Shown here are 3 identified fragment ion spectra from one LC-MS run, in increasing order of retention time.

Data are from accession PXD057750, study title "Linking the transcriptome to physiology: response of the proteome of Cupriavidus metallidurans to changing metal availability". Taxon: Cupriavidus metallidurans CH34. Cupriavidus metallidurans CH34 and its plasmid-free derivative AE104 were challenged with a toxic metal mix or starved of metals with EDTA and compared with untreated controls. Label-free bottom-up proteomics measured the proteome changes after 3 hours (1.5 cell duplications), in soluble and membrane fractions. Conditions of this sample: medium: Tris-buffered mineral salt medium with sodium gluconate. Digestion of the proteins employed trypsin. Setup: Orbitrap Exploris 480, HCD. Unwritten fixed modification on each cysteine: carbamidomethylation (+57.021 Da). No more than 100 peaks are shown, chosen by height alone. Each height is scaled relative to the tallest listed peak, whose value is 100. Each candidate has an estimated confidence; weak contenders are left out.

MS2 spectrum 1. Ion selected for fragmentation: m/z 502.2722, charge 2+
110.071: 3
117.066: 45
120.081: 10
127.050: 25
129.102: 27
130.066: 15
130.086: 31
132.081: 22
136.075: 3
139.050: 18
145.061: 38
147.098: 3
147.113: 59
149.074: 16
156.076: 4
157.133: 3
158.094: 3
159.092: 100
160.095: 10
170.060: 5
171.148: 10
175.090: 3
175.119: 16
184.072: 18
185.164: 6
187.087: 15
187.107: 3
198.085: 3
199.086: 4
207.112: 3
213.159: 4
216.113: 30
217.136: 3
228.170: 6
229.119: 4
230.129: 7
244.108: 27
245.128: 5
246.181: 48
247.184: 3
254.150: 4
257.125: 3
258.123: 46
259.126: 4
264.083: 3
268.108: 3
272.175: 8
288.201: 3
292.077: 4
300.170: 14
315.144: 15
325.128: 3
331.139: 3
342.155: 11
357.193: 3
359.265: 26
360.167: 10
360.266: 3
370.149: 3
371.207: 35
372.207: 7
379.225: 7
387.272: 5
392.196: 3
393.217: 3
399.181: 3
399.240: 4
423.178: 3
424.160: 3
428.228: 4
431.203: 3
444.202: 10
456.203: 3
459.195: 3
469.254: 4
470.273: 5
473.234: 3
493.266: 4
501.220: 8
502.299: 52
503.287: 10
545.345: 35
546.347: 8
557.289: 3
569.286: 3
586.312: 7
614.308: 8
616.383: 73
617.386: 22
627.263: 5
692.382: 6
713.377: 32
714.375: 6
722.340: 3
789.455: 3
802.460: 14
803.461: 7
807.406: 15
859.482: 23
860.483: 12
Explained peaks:
ion	m/z
y1 +K	147.11
y2 +V	246.18
y3 +L	359.27
y4 +W	545.35
y5 +A	616.38
y6 +W	802.46
y7 +G	859.48
b2 +GS	145.06
b5 +GWA	459.20
y1-H2O	129.10
y1-NH3	130.09
y2-H2O	228.17
y6-NH3^2+	393.22
b2-H2O	127.05
b3-H2O	184.07
b4-H2O	370.15
b6-H2O	627.26
a2	117.07
a5	431.20
precursor-H2O^2+	493.27
int(LV-CO)	185.16
int(LV)	213.16
int(GW-CO)	216.11
int(WA-CO)	230.13
int(GW)	244.11
int(WA)	258.12
int(WL-CO)	272.18
int(WL)	300.17
int(GWA)	315.14
int(SGW)	331.14
int(AWL)	371.21
int(WLV)	399.24
int(WAW)	444.20
int(AWLV)	470.27
int(WAWL)	557.29
imm(W)	159.09
imm(W) M+1	160.10
y2 M+1	247.18
int(WA) M+1	259.13
y3 M+1	360.27
int(AWL) M+1	372.21
y4 M+1	546.35
y5 M+1	617.39
y6 M+1	803.46
y7 M+1	860.48
Peptide call: GSGWAWLVK 99%

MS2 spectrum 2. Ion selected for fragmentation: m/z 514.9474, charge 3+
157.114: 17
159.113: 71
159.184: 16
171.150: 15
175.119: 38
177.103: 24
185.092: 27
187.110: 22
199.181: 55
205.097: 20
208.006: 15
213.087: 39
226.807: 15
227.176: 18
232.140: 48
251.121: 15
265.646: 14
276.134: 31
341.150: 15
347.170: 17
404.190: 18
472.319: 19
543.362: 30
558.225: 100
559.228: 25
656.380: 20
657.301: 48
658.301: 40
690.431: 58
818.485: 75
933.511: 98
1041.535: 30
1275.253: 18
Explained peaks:
ion	m/z
y1 +R	175.12
y2 +G	232.14
y3 +D	347.17
y4 +G	404.19
y6 +GD[-18.0106]	558.23
y7 +V	657.30
y11	1041.54
b2 +IL	227.18
a2	199.18
int(GFA)	276.13
y6 M+1	559.23
y7 M+1	658.30
Peptide call: ILGFAALTVVGD[-18.0106]GDGR 85%; or other 15%

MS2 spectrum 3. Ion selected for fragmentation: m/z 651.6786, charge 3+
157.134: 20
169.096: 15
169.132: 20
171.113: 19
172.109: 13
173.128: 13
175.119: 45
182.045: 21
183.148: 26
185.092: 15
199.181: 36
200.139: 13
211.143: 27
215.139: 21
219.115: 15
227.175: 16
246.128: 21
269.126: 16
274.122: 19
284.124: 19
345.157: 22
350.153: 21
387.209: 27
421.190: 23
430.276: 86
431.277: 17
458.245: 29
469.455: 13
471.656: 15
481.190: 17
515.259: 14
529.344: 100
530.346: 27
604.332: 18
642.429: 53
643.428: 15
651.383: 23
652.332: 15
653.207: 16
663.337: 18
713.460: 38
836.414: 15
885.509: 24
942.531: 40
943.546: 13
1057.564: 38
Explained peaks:
ion	m/z
y1 +R	175.12
y4 +AAL	430.28
y5 +V	529.34
y6 +L	642.43
y7 +A	713.46
y9 +GD	885.51
y10 +G	942.53
y11 +N[+0.9840]	1057.56
y14^2+ +PGN	663.34
b2 +IL	227.18
b3 +C	387.21
a2	199.18
int(VA)	171.11
int(LC-CO)	246.13
int(PGN)	269.13
int(LC)	274.12
int(CLA)	345.16
int(LCLA)	458.25
y4 M+1	431.28
y5 M+1	530.35
y6 M+1	643.43
Peptide call: ILCLAGPGNN[+0.9840]GGDALVAALR 90%